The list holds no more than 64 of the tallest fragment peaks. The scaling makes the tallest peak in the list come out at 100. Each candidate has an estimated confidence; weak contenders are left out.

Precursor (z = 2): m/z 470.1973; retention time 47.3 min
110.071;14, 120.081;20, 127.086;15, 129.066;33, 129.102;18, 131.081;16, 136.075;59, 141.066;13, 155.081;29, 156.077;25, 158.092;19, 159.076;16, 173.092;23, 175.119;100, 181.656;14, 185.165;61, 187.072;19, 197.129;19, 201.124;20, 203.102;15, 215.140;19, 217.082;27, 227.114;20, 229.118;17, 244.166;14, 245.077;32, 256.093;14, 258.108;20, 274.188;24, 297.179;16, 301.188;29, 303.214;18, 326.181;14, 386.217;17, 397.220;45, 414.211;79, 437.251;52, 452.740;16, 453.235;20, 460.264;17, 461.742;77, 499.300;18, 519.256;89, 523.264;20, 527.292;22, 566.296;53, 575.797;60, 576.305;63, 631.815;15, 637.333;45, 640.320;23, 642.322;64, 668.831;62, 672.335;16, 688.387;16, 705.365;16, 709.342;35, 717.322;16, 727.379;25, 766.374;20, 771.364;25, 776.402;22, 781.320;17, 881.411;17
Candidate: ASDM[+15.9949]W[+31.9898]GPK (confidence 40%)
Observed mass: 938.380 Da
Peaks accounted for:
110.071;14 <?>, 120.081;20 <?>, 127.086;15 <?>, 129.066;33 <?>, 129.102;18 <y(1)-H2O>, 131.081;16 <a(2)>, 136.075;59 <?>, 141.066;13 <b(2)-H2O>, 155.081;29 <?>, 156.077;25 <?>, 158.092;19 <?>, 159.076;16 <b(2)>, 173.092;23 <?>, 175.119;100 <?>, 181.656;14 <?>, 185.165;61 <?>, 187.072;19 <?>, 197.129;19 <?>, 201.124;20 <?>, 203.102;15 <?>, 215.140;19 <?>, 217.082;27 <?>, 227.114;20 <?>, 229.118;17 <?>, 244.166;14 <y(2)>, 245.077;32 <?>, 256.093;14 <b(3)-H2O>, 258.108;20 <?>, 274.188;24 <?>, 297.179;16 <?>, 301.188;29 <y(3)>, 303.214;18 <?>, 326.181;14 <?>, 386.217;17 <?>, 397.220;45 <?>, 414.211;79 <?>, 437.251;52 <?>, 452.740;16 <?>, 453.235;20 <?>, 460.264;17 <?>, 461.742;77 <?>, 499.300;18 <?>, 519.256;89 <y(4)>, 523.264;20 <?>, 527.292;22 <?>, 566.296;53 <?>, 575.797;60 <?>, 576.305;63 <?>, 631.815;15 <?>, 637.333;45 <?>, 640.320;23 <?>, 642.322;64 <?>, 668.831;62 <?>, 672.335;16 <?>, 688.387;16 <?>, 705.365;16 <?>, 709.342;35 <?>, 717.322;16 <y(6)-CH4SO>, 727.379;25 <?>, 766.374;20 <?>, 771.364;25 <?>, 776.402;22 <?>, 781.320;17 <y(6)>, 881.411;17 <?>

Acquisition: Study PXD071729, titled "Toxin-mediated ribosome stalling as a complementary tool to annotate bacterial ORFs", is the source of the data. Origin (species): Mycobacterium tuberculosis H37Rv. Digestion: trypsin. Instrument of acquisition: Orbitrap Eclipse.